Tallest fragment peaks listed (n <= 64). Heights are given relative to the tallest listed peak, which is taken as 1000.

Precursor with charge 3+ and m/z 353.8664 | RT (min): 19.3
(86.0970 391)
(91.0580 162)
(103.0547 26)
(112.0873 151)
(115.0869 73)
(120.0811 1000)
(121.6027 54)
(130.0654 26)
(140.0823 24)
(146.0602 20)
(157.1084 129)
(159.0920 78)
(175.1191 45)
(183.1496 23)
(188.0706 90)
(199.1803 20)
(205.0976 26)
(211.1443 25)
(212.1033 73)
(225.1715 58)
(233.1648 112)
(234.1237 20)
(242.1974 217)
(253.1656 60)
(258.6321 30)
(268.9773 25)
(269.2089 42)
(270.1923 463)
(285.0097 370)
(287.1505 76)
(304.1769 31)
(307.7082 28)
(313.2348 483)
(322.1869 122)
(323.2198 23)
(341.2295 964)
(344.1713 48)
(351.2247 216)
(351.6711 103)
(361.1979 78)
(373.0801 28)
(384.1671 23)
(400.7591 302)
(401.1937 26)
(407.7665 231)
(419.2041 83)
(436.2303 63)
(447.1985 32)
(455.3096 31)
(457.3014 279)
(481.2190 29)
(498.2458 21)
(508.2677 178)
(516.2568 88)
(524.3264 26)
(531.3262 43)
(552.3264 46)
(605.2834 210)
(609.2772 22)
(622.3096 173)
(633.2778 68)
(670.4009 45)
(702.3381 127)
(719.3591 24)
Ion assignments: 205.0976 -> y1 +W | 361.1979 -> y2 +R | 508.2677 -> y3 +F | 622.3096 -> y4 +N | 719.3591 -> y5 +P | 270.1923 -> b2 +RL | 341.2295 -> b3 +A | 552.3264 -> b5 +PN | 344.1713 -> y2-NH3 | 605.2834 -> y4-NH3 | 702.3381 -> y5-NH3 | 351.6711 -> y5-NH3^2 | 253.1656 -> b2-NH3 | 323.2198 -> b3-H2O | 242.1974 -> a2 | 313.2348 -> a3 | 524.3264 -> a5 | 212.1033 -> int PN | 304.1769 -> int FR | 86.0970 -> imm. L/I | 112.0873 -> imm. R-NH3 | 120.0811 -> imm. F | 159.0920 -> imm. W
Rank 1: RLAPNFRW (confident)
Precursor error: -0.0 ppm; Bond coverage: 6 of 7; Protein match: Protein BEX3 (BEX3, Q00994); Protein positions: 42-49

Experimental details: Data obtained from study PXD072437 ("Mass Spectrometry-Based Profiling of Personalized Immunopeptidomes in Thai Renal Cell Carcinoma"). The sample comes from Homo sapiens. The peptides were analyzed without enzymatic digestion. MS instrument: Q Exactive HF.